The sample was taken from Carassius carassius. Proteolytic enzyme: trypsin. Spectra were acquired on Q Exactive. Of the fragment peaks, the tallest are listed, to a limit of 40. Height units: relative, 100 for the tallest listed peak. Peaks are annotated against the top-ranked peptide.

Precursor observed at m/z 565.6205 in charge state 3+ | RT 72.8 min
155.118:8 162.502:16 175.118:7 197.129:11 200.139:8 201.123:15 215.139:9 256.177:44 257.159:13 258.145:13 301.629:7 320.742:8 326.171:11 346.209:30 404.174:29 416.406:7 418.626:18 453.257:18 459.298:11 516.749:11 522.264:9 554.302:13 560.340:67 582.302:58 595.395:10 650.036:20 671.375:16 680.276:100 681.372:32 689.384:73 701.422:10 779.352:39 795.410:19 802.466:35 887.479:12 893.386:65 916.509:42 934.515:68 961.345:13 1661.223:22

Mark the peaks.
346.209 y3, 560.340 y5, 689.384 y6, 802.466 y7, 916.509 y8, 256.177 b2, 680.276 b5, 779.352 b6, 893.386 b7, 257.159 y2-H2O, 258.145 y2-NH3, 671.375 y6-H2O, 453.257 b4-H3PO4, 582.302 b5-H3PO4, 681.372 b6-H3PO4, 795.410 b7-H3PO4, 197.129 internal TL-H2O, 215.139 internal TL

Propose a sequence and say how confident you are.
{"RVS(ph)QEVNLETLAQK": "very strong"}

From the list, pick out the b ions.
b2, b5, b6 and b7.

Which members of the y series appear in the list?
y3, y5, y6, y7 and y8.

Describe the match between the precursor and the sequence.
That is an error of -0.2 ppm, since the calculated m/z is 565.6206.

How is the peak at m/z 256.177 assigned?
The signal at m/z 256.177 is annotated b2: the first 2 residues (RV), charge 1+.